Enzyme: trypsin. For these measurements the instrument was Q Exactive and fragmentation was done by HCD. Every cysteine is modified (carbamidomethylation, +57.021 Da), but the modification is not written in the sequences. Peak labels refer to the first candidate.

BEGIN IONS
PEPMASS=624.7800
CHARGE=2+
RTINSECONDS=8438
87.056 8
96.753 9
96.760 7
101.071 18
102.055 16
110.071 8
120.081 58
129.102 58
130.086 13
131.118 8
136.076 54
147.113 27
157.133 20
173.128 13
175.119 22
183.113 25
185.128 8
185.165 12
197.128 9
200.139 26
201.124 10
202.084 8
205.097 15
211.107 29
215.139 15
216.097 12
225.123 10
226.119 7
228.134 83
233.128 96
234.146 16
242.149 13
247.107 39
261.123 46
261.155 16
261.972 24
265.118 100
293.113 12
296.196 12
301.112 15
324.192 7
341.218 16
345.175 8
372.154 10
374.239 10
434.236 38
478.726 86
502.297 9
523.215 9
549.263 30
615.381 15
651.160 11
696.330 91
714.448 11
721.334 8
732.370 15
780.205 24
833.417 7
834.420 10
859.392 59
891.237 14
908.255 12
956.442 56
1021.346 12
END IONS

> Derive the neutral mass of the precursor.
It comes to 1247.545 Da, via (m/z − 1.00728) × 2.

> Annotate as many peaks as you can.
175.119 y1+ +R, 434.236 y4+ +SAT, 549.263 y5+ +D, 696.330 y6+ +F, 859.392 y7+ +Y, 956.442 y8+ +P, 478.726 y8++, 293.113 b2+ +EY, 372.154 b3-H2O+, 102.055 a1+, 265.118 a2+, 233.128 int YP-CO, 261.123 int YP, 523.215 int PYFD, 120.081 imm F, 136.076 imm Y

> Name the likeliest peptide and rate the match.
EYPYFDSATR [confident, 99%]
Probable second peptide in the scan: FGSNQVLQLNK, 2+, precursor 624.34. Ions: 147.113 y1+, 205.097 b2+, 261.155 y2+, 374.239 y3+, 502.297 y4+, 615.381 y5+, 714.448 y6+